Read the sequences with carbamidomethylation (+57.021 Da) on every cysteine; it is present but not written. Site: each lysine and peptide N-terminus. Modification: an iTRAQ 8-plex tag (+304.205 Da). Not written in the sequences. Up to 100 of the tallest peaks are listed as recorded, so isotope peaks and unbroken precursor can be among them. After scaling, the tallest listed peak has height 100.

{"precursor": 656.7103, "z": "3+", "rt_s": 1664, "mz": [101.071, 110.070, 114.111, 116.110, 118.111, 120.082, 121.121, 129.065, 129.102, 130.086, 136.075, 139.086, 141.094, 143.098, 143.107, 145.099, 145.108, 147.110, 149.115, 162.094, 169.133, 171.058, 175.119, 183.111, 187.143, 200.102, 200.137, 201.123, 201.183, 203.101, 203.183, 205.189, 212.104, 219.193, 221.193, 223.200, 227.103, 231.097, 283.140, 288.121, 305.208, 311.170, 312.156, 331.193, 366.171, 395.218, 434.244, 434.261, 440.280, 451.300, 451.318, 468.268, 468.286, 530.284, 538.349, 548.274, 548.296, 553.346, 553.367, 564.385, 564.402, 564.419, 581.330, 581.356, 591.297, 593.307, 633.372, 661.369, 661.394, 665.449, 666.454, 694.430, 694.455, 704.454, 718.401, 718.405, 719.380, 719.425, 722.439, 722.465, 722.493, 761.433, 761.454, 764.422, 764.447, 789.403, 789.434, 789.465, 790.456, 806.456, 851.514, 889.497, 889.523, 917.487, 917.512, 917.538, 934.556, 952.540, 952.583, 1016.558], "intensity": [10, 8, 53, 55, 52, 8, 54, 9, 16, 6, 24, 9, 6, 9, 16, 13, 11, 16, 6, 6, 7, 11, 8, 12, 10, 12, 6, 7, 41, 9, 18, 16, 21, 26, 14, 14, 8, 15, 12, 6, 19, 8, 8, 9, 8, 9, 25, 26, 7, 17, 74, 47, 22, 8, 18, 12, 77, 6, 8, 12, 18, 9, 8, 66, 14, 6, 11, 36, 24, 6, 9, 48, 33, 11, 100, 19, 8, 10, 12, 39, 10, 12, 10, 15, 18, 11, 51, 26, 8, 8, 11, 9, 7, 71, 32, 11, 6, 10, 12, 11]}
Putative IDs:
#1 ENLGAQVTEGTLK: 99%
PTMs: only the fixed ones | Molecular formula: C71[13C]14H146N22[15N]2O28 | Calculated monoisotopic mass: 1967.1149 Da | Error: -2.9 ppm | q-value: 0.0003 | Species: Felis catus | Residues the ladder does not order: none
Interpreted peaks: y1 at 451.318, y2 at 564.402, y3 at 665.449, y4 at 722.465, y5 at 851.514, b1 at 434.261, b2 at 548.296, b3 at 661.394, b4 at 718.405, b5 at 789.434, b6 at 917.487, b7 at 1016.558, y4-H2O at 704.454, y6-H2O at 934.556, y6-NH3++ at 468.268, b2-H2O at 530.284, internal TEG at 288.121, imm. Q at 101.071, reporter at 114.111, reporter at 116.110, reporter at 118.111, reporter at 121.121

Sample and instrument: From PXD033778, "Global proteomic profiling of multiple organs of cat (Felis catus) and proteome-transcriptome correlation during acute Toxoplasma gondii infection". Organism of origin: Felis catus. Recorded for this sample: time: 7 days post-infection. Proteolysis: trypsin. For these measurements the instrument was TripleTOF 5600.